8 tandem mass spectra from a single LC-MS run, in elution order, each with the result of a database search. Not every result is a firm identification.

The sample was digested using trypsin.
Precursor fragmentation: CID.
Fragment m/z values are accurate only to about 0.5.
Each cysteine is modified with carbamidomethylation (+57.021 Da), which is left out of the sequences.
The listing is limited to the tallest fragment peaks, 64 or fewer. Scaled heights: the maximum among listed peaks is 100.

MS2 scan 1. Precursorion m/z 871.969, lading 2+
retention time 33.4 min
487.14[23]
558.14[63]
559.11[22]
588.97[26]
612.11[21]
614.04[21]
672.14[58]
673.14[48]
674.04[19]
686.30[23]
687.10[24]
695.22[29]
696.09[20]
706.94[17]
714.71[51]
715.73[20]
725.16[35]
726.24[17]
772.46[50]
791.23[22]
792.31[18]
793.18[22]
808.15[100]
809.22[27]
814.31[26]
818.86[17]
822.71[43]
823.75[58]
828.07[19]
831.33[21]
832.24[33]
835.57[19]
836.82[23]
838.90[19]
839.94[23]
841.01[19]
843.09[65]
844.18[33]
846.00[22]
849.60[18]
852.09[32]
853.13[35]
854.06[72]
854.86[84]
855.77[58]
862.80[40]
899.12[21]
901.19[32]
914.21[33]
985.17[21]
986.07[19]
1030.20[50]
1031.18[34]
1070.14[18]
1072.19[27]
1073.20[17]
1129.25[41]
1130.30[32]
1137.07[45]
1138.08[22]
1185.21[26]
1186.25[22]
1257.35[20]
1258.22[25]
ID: KEEVKVEVEDGNVLR - 0.99
Formula: C74H127N21O27; Explained intensity: 27%
Assignments:
487.14[23] <n/a>
558.14[63] <y5>
559.11[22] <y5 isotope>
588.97[26] <n/a>
612.11[21] <n/a>
614.04[21] <b5>
672.14[58] <n/a>
673.14[48] <y6>
674.04[19] <y6 isotope>
686.30[23] <n/a>
687.10[24] <n/a>
695.22[29] <b6-H2O>
696.09[20] <n/a>
706.94[17] <n/a>
714.71[51] <n/a>
715.73[20] <n/a>
725.16[35] <n/a>
726.24[17] <n/a>
772.46[50] <n/a>
791.23[22] <n/a>
792.31[18] <n/a>
793.18[22] <n/a>
808.15[100] <y14++>
809.22[27] <n/a>
814.31[26] <n/a>
818.86[17] <n/a>
822.71[43] <n/a>
823.75[58] <n/a>
828.07[19] <n/a>
831.33[21] <n/a>
832.24[33] <n/a>
835.57[19] <n/a>
836.82[23] <n/a>
838.90[19] <n/a>
839.94[23] <n/a>
841.01[19] <n/a>
843.09[65] <n/a>
844.18[33] <n/a>
846.00[22] <n/a>
849.60[18] <n/a>
852.09[32] <n/a>
853.13[35] <n/a>
854.06[72] <n/a>
854.86[84] <n/a>
855.77[58] <n/a>
862.80[40] <precursor-H2O++>
899.12[21] <n/a>
901.19[32] <y8>
914.21[33] <n/a>
985.17[21] <n/a>
986.07[19] <n/a>
1030.20[50] <y9>
1031.18[34] <y9 isotope>
1070.14[18] <n/a>
1072.19[27] <n/a>
1073.20[17] <n/a>
1129.25[41] <y10>
1130.30[32] <y10 isotope>
1137.07[45] <n/a>
1138.08[22] <n/a>
1185.21[26] <n/a>
1186.25[22] <n/a>
1257.35[20] <y11>
1258.22[25] <n/a>

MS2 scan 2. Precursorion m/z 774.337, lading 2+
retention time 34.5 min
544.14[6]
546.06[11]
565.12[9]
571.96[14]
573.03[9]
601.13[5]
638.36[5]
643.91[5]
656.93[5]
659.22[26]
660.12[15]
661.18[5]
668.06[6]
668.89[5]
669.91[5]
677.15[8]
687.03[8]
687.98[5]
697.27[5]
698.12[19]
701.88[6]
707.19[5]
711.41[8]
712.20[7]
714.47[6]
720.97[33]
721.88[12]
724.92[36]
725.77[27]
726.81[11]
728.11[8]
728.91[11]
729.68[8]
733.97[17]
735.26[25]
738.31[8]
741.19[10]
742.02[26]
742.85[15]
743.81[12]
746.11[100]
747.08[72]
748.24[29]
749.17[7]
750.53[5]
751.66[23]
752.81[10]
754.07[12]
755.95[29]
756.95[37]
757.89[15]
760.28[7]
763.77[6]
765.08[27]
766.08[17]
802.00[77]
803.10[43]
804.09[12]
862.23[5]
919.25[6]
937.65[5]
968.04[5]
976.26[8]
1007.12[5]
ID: TEFGHDDPPEFEK - 0.90
Formula: C69H94N16O25; Explained intensity: 30%
Assignments:
544.14[6] <n/a>
546.06[11] <n/a>
565.12[9] <n/a>
571.96[14] <b5>
573.03[9] <n/a>
601.13[5] <n/a>
638.36[5] <n/a>
643.91[5] <n/a>
656.93[5] <n/a>
659.22[26] <y11++>
660.12[15] <n/a>
661.18[5] <n/a>
668.06[6] <n/a>
668.89[5] <n/a>
669.91[5] <n/a>
677.15[8] <n/a>
687.03[8] <b6>
687.98[5] <n/a>
697.27[5] <n/a>
698.12[19] <n/a>
701.88[6] <n/a>
707.19[5] <n/a>
711.41[8] <n/a>
712.20[7] <n/a>
714.47[6] <n/a>
720.97[33] <n/a>
721.88[12] <n/a>
724.92[36] <n/a>
725.77[27] <n/a>
726.81[11] <n/a>
728.11[8] <y6-H2O>
728.91[11] <n/a>
729.68[8] <n/a>
733.97[17] <n/a>
735.26[25] <n/a>
738.31[8] <n/a>
741.19[10] <n/a>
742.02[26] <n/a>
742.85[15] <n/a>
743.81[12] <n/a>
746.11[100] <y6>
747.08[72] <n/a>
748.24[29] <n/a>
749.17[7] <n/a>
750.53[5] <n/a>
751.66[23] <n/a>
752.81[10] <n/a>
754.07[12] <n/a>
755.95[29] <n/a>
756.95[37] <n/a>
757.89[15] <n/a>
760.28[7] <n/a>
763.77[6] <n/a>
765.08[27] <precursor-H2O++>
766.08[17] <n/a>
802.00[77] <b7>
803.10[43] <b7 isotope>
804.09[12] <n/a>
862.23[5] <n/a>
919.25[6] <n/a>
937.65[5] <n/a>
968.04[5] <n/a>
976.26[8] <y8>
1007.12[5] <n/a>

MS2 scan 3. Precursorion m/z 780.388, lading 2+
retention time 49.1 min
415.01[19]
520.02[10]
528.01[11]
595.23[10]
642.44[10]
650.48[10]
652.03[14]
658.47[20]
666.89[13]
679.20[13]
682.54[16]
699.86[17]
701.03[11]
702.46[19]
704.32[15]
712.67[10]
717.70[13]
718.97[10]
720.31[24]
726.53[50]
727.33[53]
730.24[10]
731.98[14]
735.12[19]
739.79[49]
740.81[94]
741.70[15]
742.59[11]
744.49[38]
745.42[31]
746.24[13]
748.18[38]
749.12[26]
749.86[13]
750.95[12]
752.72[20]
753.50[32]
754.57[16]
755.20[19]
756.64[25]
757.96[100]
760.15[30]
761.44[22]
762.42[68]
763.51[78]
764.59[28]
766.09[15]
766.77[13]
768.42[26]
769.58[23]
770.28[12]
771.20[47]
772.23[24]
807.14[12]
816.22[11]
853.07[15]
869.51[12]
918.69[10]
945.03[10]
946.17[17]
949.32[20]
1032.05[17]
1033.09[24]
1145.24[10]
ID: VWEISEDGNGNVIK - 0.90
Formula: C68H106N18O24; Explained intensity: 7%
Assignments:
415.01[19] <b3>
520.02[10] <n/a>
528.01[11] <n/a>
595.23[10] <n/a>
642.44[10] <n/a>
650.48[10] <n/a>
652.03[14] <n/a>
658.47[20] <n/a>
666.89[13] <n/a>
679.20[13] <n/a>
682.54[16] <n/a>
699.86[17] <n/a>
701.03[11] <n/a>
702.46[19] <n/a>
704.32[15] <n/a>
712.67[10] <n/a>
717.70[13] <n/a>
718.97[10] <n/a>
720.31[24] <n/a>
726.53[50] <n/a>
727.33[53] <n/a>
730.24[10] <n/a>
731.98[14] <n/a>
735.12[19] <n/a>
739.79[49] <n/a>
740.81[94] <n/a>
741.70[15] <n/a>
742.59[11] <n/a>
744.49[38] <b6>
745.42[31] <n/a>
746.24[13] <n/a>
748.18[38] <n/a>
749.12[26] <n/a>
749.86[13] <n/a>
750.95[12] <n/a>
752.72[20] <n/a>
753.50[32] <n/a>
754.57[16] <n/a>
755.20[19] <n/a>
756.64[25] <n/a>
757.96[100] <n/a>
760.15[30] <n/a>
761.44[22] <n/a>
762.42[68] <n/a>
763.51[78] <n/a>
764.59[28] <n/a>
766.09[15] <n/a>
766.77[13] <n/a>
768.42[26] <n/a>
769.58[23] <n/a>
770.28[12] <n/a>
771.20[47] <precursor-H2O++>
772.23[24] <n/a>
807.14[12] <n/a>
816.22[11] <n/a>
853.07[15] <n/a>
869.51[12] <n/a>
918.69[10] <n/a>
945.03[10] <n/a>
946.17[17] <n/a>
949.32[20] <n/a>
1032.05[17] <n/a>
1033.09[24] <n/a>
1145.24[10] <n/a>

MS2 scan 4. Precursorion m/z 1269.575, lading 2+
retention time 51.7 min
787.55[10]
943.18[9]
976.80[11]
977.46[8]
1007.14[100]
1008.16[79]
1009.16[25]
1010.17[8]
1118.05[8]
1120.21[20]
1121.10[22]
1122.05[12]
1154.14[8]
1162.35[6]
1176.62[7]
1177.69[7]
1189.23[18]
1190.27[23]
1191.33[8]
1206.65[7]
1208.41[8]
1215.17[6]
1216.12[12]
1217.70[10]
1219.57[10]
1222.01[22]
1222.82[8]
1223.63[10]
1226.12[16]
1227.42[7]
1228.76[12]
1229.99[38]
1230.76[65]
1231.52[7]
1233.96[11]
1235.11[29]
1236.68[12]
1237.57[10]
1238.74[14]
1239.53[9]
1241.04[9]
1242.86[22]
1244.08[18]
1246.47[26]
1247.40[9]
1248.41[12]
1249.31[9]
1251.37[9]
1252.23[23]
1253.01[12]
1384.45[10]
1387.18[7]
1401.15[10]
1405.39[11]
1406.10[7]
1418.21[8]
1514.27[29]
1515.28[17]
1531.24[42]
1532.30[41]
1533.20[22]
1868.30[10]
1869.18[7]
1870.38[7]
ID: NAIQNEPEEETYIPDTVDM(+15.99)ASR - 0.60
Assignments:
787.55[10] <n/a>
943.18[9] <n/a>
976.80[11] <n/a>
977.46[8] <n/a>
1007.14[100] <y9>
1008.16[79] <y9 isotope>
1009.16[25] <n/a>
1010.17[8] <n/a>
1118.05[8] <n/a>
1120.21[20] <y10>
1121.10[22] <n/a>
1122.05[12] <n/a>
1154.14[8] <b10>
1162.35[6] <n/a>
1176.62[7] <y20++>
1177.69[7] <n/a>
1189.23[18] <n/a>
1190.27[23] <n/a>
1191.33[8] <n/a>
1206.65[7] <n/a>
1208.41[8] <n/a>
1215.17[6] <n/a>
1216.12[12] <n/a>
1217.70[10] <n/a>
1219.57[10] <n/a>
1222.01[22] <n/a>
1222.82[8] <n/a>
1223.63[10] <n/a>
1226.12[16] <n/a>
1227.42[7] <a11>
1228.76[12] <n/a>
1229.99[38] <n/a>
1230.76[65] <n/a>
1231.52[7] <n/a>
1233.96[11] <n/a>
1235.11[29] <n/a>
1236.68[12] <n/a>
1237.57[10] <n/a>
1238.74[14] <n/a>
1239.53[9] <n/a>
1241.04[9] <n/a>
1242.86[22] <n/a>
1244.08[18] <n/a>
1246.47[26] <n/a>
1247.40[9] <n/a>
1248.41[12] <n/a>
1249.31[9] <n/a>
1251.37[9] <n/a>
1252.23[23] <n/a>
1253.01[12] <n/a>
1384.45[10] <y12>
1387.18[7] <n/a>
1401.15[10] <n/a>
1405.39[11] <n/a>
1406.10[7] <n/a>
1418.21[8] <b12>
1514.27[29] <n/a>
1515.28[17] <n/a>
1531.24[42] <b13>
1532.30[41] <b13 isotope>
1533.20[22] <n/a>
1868.30[10] <n/a>
1869.18[7] <n/a>
1870.38[7] <n/a>

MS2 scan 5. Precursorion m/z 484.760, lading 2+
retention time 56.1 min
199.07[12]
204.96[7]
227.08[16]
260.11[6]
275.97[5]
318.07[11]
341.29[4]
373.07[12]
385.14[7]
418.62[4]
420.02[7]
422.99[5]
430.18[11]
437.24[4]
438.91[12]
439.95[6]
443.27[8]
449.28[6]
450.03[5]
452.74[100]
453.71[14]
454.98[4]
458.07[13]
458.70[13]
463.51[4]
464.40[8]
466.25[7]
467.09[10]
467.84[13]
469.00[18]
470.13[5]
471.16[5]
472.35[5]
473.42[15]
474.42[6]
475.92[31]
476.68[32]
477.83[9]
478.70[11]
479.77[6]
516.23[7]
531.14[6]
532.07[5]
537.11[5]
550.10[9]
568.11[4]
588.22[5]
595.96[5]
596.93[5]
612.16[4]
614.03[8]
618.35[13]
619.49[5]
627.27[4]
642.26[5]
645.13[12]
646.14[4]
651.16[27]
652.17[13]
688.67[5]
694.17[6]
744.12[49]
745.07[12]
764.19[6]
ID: M(+15.99)GLYDILK - 0.90
Formula: C44H73N9O13S; Explained intensity: 21%
Assignments:
199.07[12] <n/a>
204.96[7] <b2>
227.08[16] <n/a>
260.11[6] <y2>
275.97[5] <n/a>
318.07[11] <b3>
341.29[4] <n/a>
373.07[12] <y3>
385.14[7] <n/a>
418.62[4] <n/a>
420.02[7] <n/a>
422.99[5] <n/a>
430.18[11] <n/a>
437.24[4] <n/a>
438.91[12] <n/a>
439.95[6] <n/a>
443.27[8] <n/a>
449.28[6] <n/a>
450.03[5] <n/a>
452.74[100] <n/a>
453.71[14] <n/a>
454.98[4] <n/a>
458.07[13] <n/a>
458.70[13] <n/a>
463.51[4] <n/a>
464.40[8] <n/a>
466.25[7] <n/a>
467.09[10] <n/a>
467.84[13] <n/a>
469.00[18] <n/a>
470.13[5] <n/a>
471.16[5] <y4-NH3>
472.35[5] <n/a>
473.42[15] <n/a>
474.42[6] <n/a>
475.92[31] <precursor-H2O++>
476.68[32] <precursor-NH3++>
477.83[9] <n/a>
478.70[11] <n/a>
479.77[6] <n/a>
516.23[7] <n/a>
531.14[6] <n/a>
532.07[5] <n/a>
537.11[5] <n/a>
550.10[9] <n/a>
568.11[4] <n/a>
588.22[5] <n/a>
595.96[5] <b5>
596.93[5] <n/a>
612.16[4] <n/a>
614.03[8] <n/a>
618.35[13] <n/a>
619.49[5] <n/a>
627.27[4] <n/a>
642.26[5] <n/a>
645.13[12] <n/a>
646.14[4] <n/a>
651.16[27] <y5>
652.17[13] <y5 isotope>
688.67[5] <n/a>
694.17[6] <n/a>
744.12[49] <n/a>
745.07[12] <n/a>
764.19[6] <n/a>

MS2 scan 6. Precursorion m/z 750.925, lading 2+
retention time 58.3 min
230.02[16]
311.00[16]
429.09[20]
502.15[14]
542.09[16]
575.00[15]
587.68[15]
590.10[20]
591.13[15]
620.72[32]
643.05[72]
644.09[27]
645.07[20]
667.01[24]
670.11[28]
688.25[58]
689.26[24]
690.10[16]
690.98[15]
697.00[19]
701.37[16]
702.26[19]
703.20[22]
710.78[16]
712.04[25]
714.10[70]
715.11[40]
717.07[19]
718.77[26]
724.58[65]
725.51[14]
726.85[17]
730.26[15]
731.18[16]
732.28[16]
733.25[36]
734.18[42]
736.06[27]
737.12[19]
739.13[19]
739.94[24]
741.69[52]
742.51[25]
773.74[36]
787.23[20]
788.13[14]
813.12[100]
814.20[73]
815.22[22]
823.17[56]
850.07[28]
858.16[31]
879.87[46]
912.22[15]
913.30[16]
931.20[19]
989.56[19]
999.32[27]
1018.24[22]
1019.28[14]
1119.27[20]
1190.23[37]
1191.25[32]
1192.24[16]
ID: FLLQSVVAPEGAAAK - 0.90
Formula: C69H113N17O20; Explained intensity: 34%
Assignments:
230.02[16] <n/a>
311.00[16] <n/a>
429.09[20] <n/a>
502.15[14] <b4>
542.09[16] <n/a>
575.00[15] <n/a>
587.68[15] <n/a>
590.10[20] <n/a>
591.13[15] <n/a>
620.72[32] <y13++>
643.05[72] <y7>
644.09[27] <y7 isotope>
645.07[20] <n/a>
667.01[24] <n/a>
670.11[28] <b6-H2O>
688.25[58] <b6>
689.26[24] <b6 isotope>
690.10[16] <n/a>
690.98[15] <n/a>
697.00[19] <n/a>
701.37[16] <n/a>
702.26[19] <n/a>
703.20[22] <n/a>
710.78[16] <n/a>
712.04[25] <n/a>
714.10[70] <y8>
715.11[40] <y8 isotope>
717.07[19] <n/a>
718.77[26] <n/a>
724.58[65] <n/a>
725.51[14] <n/a>
726.85[17] <n/a>
730.26[15] <n/a>
731.18[16] <n/a>
732.28[16] <n/a>
733.25[36] <n/a>
734.18[42] <n/a>
736.06[27] <n/a>
737.12[19] <n/a>
739.13[19] <n/a>
739.94[24] <n/a>
741.69[52] <precursor-H2O++>
742.51[25] <n/a>
773.74[36] <n/a>
787.23[20] <b7>
788.13[14] <n/a>
813.12[100] <y9>
814.20[73] <n/a>
815.22[22] <n/a>
823.17[56] <n/a>
850.07[28] <n/a>
858.16[31] <b8>
879.87[46] <n/a>
912.22[15] <y10>
913.30[16] <n/a>
931.20[19] <n/a>
989.56[19] <n/a>
999.32[27] <y11>
1018.24[22] <n/a>
1019.28[14] <n/a>
1119.27[20] <n/a>
1190.23[37] <n/a>
1191.25[32] <n/a>
1192.24[16] <n/a>

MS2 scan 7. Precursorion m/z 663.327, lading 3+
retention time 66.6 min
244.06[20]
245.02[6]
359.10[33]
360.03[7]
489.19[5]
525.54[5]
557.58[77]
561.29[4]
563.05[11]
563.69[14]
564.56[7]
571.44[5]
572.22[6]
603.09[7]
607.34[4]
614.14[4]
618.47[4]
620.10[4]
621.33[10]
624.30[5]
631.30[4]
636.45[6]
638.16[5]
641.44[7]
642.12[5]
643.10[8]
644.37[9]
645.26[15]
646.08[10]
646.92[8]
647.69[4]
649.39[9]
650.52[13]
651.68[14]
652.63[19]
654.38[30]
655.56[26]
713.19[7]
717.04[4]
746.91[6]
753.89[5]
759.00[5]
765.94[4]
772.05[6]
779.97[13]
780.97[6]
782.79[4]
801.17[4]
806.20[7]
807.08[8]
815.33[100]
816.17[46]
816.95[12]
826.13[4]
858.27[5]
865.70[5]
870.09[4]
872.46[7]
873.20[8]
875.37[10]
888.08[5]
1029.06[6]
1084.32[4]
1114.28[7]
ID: TENQDAIDAAIVGM(+15.99)LADPK - 0.90
Formula: C83H138N22O32S; Explained intensity: 27%
Assignments:
244.06[20] <y2>
245.02[6] <n/a>
359.10[33] <y3>
360.03[7] <y3 isotope>
489.19[5] <n/a>
525.54[5] <n/a>
557.58[77] <n/a>
561.29[4] <n/a>
563.05[11] <b11-H2O++>
563.69[14] <n/a>
564.56[7] <n/a>
571.44[5] <n/a>
572.22[6] <n/a>
603.09[7] <n/a>
607.34[4] <n/a>
614.14[4] <n/a>
618.47[4] <n/a>
620.10[4] <n/a>
621.33[10] <b12++>
624.30[5] <n/a>
631.30[4] <n/a>
636.45[6] <n/a>
638.16[5] <n/a>
641.44[7] <n/a>
642.12[5] <n/a>
643.10[8] <n/a>
644.37[9] <n/a>
645.26[15] <n/a>
646.08[10] <n/a>
646.92[8] <n/a>
647.69[4] <n/a>
649.39[9] <n/a>
650.52[13] <n/a>
651.68[14] <n/a>
652.63[19] <n/a>
654.38[30] <n/a>
655.56[26] <n/a>
713.19[7] <n/a>
717.04[4] <n/a>
746.91[6] <n/a>
753.89[5] <n/a>
759.00[5] <n/a>
765.94[4] <n/a>
772.05[6] <n/a>
779.97[13] <b15++>
780.97[6] <n/a>
782.79[4] <n/a>
801.17[4] <n/a>
806.20[7] <n/a>
807.08[8] <n/a>
815.33[100] <b16++>
816.17[46] <n/a>
816.95[12] <n/a>
826.13[4] <n/a>
858.27[5] <n/a>
865.70[5] <n/a>
870.09[4] <n/a>
872.46[7] <n/a>
873.20[8] <n/a>
875.37[10] <n/a>
888.08[5] <n/a>
1029.06[6] <n/a>
1084.32[4] <n/a>
1114.28[7] <n/a>

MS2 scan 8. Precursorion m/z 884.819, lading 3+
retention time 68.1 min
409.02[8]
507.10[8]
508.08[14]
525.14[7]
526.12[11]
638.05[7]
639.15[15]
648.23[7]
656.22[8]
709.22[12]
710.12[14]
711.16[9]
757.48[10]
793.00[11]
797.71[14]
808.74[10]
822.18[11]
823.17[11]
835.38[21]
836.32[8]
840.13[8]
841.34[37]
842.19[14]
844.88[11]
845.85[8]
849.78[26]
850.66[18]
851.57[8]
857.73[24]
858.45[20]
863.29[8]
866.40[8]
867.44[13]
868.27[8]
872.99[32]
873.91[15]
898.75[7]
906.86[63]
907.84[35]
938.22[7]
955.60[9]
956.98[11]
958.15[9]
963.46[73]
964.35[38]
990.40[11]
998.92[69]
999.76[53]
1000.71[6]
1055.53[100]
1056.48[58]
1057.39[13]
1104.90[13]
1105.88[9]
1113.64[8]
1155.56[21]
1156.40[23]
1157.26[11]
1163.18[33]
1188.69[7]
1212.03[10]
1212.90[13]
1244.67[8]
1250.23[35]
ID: QTITVLALNNAAM(+15.99)GSLTSGHPLSVIK - 0.99
Formula: C115H198N32O37S; Explained intensity: 33%
Assignments:
409.02[8] <n/a>
507.10[8] <n/a>
508.08[14] <n/a>
525.14[7] <n/a>
526.12[11] <n/a>
638.05[7] <n/a>
639.15[15] <n/a>
648.23[7] <y13++>
656.22[8] <b6 or y6>
709.22[12] <n/a>
710.12[14] <n/a>
711.16[9] <n/a>
757.48[10] <y15++>
793.00[11] <y16++>
797.71[14] <n/a>
808.74[10] <y24+++>
822.18[11] <n/a>
823.17[11] <n/a>
835.38[21] <n/a>
836.32[8] <n/a>
840.13[8] <n/a>
841.34[37] <n/a>
842.19[14] <n/a>
844.88[11] <n/a>
845.85[8] <n/a>
849.78[26] <n/a>
850.66[18] <n/a>
851.57[8] <n/a>
857.73[24] <n/a>
858.45[20] <b17++>
863.29[8] <n/a>
866.40[8] <n/a>
867.44[13] <n/a>
868.27[8] <n/a>
872.99[32] <n/a>
873.91[15] <n/a>
898.75[7] <n/a>
906.86[63] <y18++>
907.84[35] <n/a>
938.22[7] <n/a>
955.60[9] <n/a>
956.98[11] <n/a>
958.15[9] <n/a>
963.46[73] <y19++>
964.35[38] <n/a>
990.40[11] <n/a>
998.92[69] <b20++ or y20++>
999.76[53] <n/a>
1000.71[6] <n/a>
1055.53[100] <y21++>
1056.48[58] <n/a>
1057.39[13] <n/a>
1104.90[13] <n/a>
1105.88[9] <n/a>
1113.64[8] <n/a>
1155.56[21] <y23++>
1156.40[23] <n/a>
1157.26[11] <n/a>
1163.18[33] <n/a>
1188.69[7] <n/a>
1212.03[10] <y24++>
1212.90[13] <n/a>
1244.67[8] <b25-H2O++>
1250.23[35] <n/a>